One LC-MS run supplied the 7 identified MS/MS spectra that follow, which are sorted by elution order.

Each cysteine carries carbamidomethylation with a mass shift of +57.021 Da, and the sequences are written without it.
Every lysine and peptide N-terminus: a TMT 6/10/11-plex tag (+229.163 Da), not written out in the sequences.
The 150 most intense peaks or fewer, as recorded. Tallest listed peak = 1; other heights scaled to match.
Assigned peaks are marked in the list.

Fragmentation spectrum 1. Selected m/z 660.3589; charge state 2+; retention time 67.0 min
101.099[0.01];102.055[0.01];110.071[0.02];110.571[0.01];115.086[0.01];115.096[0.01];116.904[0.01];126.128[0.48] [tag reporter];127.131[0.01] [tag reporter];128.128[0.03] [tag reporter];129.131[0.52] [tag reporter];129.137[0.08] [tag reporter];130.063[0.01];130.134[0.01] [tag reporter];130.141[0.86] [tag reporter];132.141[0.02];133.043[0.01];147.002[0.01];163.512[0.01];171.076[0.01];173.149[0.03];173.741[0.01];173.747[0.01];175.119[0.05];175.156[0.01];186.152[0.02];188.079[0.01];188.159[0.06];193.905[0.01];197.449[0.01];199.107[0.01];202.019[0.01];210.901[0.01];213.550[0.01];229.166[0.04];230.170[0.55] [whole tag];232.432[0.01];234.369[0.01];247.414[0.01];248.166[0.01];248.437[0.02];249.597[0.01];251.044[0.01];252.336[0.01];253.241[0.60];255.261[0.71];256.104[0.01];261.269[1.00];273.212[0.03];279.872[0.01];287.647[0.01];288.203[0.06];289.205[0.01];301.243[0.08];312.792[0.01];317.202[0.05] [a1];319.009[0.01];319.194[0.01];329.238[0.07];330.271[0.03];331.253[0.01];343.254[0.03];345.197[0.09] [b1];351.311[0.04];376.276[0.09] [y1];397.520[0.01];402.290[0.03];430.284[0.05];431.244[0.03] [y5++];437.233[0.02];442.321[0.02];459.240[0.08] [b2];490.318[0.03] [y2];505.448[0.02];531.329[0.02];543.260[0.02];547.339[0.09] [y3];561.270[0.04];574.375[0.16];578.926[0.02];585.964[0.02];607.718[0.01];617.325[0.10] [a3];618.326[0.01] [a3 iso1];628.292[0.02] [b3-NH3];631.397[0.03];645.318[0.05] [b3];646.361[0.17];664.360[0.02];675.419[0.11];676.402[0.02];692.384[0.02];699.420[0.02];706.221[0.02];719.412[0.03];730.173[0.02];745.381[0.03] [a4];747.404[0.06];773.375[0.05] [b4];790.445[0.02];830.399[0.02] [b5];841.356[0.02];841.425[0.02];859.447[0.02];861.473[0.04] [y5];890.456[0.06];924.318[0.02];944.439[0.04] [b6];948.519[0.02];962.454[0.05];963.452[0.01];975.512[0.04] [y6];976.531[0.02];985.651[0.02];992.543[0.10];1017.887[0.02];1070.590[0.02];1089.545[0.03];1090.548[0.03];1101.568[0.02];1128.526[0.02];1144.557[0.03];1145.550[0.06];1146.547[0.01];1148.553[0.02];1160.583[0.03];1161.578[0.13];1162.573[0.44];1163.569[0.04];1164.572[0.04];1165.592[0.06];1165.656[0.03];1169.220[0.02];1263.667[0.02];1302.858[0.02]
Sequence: DNWQGNK
Estimated probability: 0.90
Also possible: none in contention
Formula: C52[13C]8H92N14[15N]2O17
Error: -0.2 ppm
Matched intensity: 37%
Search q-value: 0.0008

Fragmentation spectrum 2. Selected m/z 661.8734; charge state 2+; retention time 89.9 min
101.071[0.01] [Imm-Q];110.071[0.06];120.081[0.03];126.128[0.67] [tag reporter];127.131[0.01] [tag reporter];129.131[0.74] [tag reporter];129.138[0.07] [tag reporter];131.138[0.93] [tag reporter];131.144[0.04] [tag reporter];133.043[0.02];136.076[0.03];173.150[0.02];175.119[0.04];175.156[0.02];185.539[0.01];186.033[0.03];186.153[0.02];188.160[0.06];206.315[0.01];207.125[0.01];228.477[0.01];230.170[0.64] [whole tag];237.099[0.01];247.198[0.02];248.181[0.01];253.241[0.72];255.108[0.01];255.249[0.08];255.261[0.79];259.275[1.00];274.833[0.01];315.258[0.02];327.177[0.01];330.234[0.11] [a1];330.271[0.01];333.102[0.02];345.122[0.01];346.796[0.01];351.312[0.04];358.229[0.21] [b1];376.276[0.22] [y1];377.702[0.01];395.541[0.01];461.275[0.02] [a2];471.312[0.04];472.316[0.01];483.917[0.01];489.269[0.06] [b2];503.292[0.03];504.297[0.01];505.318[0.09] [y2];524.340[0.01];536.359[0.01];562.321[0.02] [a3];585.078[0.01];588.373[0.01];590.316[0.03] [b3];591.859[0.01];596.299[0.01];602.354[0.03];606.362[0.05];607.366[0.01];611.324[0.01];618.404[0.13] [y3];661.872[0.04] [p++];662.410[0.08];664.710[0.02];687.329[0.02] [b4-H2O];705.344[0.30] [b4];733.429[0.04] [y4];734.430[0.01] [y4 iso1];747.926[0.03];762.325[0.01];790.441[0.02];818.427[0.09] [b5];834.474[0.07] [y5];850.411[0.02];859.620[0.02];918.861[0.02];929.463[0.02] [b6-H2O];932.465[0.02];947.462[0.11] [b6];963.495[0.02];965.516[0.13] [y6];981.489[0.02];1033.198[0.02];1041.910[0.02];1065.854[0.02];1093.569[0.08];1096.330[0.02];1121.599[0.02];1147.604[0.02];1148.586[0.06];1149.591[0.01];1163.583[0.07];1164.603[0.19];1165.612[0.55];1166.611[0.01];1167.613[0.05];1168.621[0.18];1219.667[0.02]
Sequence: QMTDLEK
Estimated probability: 0.99
Also possible: none in contention
Formula: C51[13C]8H101N11[15N]2O18S
Error: +0.4 ppm
Matched intensity: 49%
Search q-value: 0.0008

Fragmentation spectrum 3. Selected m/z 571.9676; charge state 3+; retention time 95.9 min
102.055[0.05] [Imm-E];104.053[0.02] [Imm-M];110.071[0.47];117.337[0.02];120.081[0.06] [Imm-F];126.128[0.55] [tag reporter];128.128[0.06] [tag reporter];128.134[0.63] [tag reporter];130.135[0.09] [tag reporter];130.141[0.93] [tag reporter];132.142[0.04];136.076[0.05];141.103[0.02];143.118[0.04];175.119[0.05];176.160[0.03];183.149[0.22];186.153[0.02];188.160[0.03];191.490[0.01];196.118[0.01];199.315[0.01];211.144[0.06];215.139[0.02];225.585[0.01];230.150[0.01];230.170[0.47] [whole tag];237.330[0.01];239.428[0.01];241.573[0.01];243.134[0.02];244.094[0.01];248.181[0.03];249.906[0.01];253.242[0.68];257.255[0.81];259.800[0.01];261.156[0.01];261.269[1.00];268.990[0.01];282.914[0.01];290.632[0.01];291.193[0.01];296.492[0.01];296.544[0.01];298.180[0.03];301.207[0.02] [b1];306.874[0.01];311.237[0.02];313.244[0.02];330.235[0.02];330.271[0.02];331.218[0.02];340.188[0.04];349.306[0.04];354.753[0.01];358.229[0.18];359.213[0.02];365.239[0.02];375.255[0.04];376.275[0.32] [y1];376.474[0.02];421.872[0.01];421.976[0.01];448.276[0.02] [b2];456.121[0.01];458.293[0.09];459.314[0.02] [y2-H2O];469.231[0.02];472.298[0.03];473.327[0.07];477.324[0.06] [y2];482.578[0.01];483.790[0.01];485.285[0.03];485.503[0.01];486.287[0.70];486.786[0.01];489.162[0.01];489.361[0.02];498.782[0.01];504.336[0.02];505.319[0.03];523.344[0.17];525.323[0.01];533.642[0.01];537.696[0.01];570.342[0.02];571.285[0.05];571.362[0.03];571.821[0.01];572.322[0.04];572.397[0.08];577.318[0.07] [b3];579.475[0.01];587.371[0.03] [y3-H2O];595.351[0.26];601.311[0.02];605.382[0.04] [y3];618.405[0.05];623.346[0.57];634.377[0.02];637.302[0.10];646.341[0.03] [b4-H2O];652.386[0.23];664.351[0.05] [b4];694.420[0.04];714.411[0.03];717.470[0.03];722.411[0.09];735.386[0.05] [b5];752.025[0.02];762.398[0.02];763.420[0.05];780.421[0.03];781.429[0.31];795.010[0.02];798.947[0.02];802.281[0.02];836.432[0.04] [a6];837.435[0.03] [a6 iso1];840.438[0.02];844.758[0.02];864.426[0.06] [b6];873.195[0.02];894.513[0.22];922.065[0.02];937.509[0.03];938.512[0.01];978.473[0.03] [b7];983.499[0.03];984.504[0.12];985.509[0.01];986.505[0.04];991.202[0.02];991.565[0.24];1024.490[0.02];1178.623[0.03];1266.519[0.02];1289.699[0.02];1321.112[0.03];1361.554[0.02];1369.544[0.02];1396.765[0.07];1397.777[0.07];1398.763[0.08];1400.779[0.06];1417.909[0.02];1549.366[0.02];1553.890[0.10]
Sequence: AFESAENMQTK
Estimated probability: 0.90
Also possible: none in contention
Formula: C68[13C]8H122N16[15N]2O24S
Error: +0.0 ppm
Matched intensity: 29%
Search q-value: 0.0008
Probable second peptide in the scan: QQHVPLEEFK, charge 3, m/z 571.66; its peaks: b2 486.287, y2 523.344, b3 623.346, y3 652.386, b4 722.411, y4 781.429, y5 894.513, y6 991.565

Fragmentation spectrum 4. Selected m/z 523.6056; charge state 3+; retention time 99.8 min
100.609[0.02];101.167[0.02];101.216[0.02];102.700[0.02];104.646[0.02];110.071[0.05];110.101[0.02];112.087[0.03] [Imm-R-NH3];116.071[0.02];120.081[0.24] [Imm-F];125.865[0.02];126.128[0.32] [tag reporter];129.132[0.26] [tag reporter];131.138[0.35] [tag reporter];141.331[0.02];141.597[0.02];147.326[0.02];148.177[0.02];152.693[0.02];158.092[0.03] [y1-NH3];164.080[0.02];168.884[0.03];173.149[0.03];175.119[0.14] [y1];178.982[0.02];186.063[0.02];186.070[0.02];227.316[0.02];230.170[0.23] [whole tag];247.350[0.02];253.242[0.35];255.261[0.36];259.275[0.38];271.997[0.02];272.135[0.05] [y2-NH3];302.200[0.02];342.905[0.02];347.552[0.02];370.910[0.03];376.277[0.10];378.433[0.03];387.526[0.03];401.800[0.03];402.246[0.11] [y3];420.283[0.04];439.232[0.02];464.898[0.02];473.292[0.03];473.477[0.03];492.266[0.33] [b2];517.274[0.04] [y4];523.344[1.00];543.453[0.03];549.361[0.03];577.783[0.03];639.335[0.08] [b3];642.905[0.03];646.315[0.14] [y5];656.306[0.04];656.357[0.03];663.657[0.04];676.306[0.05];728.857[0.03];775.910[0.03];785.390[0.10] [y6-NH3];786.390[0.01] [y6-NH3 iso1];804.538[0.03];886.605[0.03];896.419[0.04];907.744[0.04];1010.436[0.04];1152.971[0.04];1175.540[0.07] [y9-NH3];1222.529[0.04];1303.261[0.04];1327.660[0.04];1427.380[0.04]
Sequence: FDFQREDLNR
Estimated probability: 0.99
Also possible: none in contention
Formula: C66[13C]4H106N19[15N]O21
Error: +0.2 ppm
Matched intensity: 40%
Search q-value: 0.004

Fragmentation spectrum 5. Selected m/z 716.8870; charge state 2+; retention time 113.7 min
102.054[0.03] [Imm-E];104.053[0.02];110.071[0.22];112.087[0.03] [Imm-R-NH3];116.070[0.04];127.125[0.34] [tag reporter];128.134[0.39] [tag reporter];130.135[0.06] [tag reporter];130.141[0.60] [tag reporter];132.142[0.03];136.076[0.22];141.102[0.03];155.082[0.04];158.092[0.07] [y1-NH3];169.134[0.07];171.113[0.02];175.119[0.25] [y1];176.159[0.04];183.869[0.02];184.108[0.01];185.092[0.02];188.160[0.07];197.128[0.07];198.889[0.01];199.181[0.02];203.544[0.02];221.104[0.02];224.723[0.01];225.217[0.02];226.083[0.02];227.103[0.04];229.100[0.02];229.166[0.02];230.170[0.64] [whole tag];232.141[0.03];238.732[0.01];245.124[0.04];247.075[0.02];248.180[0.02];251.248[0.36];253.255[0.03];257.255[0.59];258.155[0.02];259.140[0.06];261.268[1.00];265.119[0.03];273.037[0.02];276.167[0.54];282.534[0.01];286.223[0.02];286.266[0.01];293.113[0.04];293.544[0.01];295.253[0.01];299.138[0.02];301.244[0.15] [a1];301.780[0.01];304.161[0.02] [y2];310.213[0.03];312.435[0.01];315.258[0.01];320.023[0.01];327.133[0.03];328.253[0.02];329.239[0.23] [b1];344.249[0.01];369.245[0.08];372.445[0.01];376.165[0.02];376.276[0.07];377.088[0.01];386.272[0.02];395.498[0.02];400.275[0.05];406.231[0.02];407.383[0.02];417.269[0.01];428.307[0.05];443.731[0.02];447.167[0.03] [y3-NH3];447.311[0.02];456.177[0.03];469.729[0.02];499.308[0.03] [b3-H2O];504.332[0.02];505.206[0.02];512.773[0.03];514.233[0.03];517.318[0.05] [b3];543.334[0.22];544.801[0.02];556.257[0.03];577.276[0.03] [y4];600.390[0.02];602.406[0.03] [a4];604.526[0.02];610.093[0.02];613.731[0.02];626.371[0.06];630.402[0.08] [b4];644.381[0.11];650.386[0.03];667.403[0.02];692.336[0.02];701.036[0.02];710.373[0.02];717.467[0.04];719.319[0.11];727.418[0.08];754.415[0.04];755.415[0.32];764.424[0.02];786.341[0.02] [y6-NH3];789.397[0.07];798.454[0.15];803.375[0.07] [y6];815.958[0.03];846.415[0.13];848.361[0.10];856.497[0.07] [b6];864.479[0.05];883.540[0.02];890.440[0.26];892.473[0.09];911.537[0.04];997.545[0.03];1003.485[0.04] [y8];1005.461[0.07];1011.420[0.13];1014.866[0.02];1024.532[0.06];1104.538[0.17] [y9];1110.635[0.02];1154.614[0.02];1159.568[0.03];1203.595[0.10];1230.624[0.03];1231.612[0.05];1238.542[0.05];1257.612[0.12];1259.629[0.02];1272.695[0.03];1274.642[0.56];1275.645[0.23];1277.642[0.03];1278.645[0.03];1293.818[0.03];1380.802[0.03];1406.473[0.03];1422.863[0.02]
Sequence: VTSLPEICER
Estimated probability: 0.90
Also possible: none in contention
Formula: C58[13C]4H106N15[15N]O20S
Error: -0.0 ppm
Matched intensity: 28%
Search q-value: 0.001
Probable second peptide in the scan: RPPSNENLYEYYMSR, charge 3, m/z 716.68; its peaks: y4 556.257, y5 719.319, y6 848.361, y7 1011.420, b7 1024.532

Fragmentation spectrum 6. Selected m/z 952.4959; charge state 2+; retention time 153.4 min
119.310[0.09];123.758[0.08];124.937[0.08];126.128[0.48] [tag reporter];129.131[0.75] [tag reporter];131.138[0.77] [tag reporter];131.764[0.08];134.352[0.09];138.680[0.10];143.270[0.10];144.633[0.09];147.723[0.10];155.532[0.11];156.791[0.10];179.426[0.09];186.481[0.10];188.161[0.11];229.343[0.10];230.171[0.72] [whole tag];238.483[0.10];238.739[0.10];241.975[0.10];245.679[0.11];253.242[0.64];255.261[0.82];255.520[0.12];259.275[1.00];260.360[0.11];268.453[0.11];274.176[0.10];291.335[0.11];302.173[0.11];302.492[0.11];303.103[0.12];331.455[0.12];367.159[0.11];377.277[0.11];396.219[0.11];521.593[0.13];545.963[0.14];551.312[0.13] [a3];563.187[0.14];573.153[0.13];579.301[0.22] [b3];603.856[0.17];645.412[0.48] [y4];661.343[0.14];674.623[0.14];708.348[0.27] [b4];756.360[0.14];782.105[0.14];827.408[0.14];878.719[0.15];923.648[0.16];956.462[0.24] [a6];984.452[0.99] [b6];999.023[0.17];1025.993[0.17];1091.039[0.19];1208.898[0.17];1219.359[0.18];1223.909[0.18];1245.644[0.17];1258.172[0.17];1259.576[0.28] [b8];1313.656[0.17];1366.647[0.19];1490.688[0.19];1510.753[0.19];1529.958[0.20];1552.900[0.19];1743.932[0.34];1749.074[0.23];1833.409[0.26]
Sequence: FSDEFEFQPATK
Estimated probability: 0.90
Also possible: none in contention
Formula: C83[13C]8H132N16[15N]2O26
Error: +0.2 ppm
Matched intensity: 33%
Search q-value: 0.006

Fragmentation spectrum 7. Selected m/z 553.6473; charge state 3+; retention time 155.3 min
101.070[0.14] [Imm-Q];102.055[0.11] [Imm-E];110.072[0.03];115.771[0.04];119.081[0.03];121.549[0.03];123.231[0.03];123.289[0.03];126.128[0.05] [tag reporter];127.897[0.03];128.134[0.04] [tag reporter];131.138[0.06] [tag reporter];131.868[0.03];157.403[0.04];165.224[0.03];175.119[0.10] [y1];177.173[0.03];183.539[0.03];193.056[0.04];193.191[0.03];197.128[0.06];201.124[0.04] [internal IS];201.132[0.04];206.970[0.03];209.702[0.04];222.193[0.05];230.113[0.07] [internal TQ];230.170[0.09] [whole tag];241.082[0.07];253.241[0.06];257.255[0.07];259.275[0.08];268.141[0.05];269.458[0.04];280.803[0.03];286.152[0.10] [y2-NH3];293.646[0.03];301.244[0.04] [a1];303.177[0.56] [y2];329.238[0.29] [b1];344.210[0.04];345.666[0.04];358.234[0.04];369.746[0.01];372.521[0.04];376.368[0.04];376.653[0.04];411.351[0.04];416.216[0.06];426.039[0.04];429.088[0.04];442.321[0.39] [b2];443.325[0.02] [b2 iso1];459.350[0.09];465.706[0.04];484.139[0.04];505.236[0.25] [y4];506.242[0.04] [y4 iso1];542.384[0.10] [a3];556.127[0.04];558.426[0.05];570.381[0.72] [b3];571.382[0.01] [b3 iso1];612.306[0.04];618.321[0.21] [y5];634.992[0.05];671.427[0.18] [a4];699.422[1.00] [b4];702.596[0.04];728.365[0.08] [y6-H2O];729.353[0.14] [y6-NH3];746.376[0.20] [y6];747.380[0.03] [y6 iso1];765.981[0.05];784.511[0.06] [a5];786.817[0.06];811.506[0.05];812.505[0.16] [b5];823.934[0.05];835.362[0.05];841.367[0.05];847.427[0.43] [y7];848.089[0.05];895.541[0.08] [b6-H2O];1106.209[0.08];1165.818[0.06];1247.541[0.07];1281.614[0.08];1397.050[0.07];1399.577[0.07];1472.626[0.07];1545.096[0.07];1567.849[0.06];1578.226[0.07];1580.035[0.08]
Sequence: VLQELTQISDQR
Estimated probability: 0.99
Also possible: none in contention
Formula: C68[13C]4H124N19[15N]O24
Error: -0.1 ppm
Matched intensity: 65%
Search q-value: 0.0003

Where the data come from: Source organism: Mytilus galloprovincialis. Gill proteins extracted in urea/thiourea/CHAPS, pooled (4 gills), acetone-precipitated, reduced, alkylated, trypsin-digested, TMT6plex-labelled, high-pH reversed-phase fractionated (8 fractions); nanoLC-MS/MS on an LTQ Orbitrap Elite. Sample conditions: run type: fraction series; material: gills; mixed conditions: control, solvent control (acetone) and TDCPP 10 µg/L at 7 and 28 days; extract: high pH reversed-phase peptide fraction; fraction: fraction 4. Protease: trypsin. Analysis was carried out on LTQ Orbitrap Elite.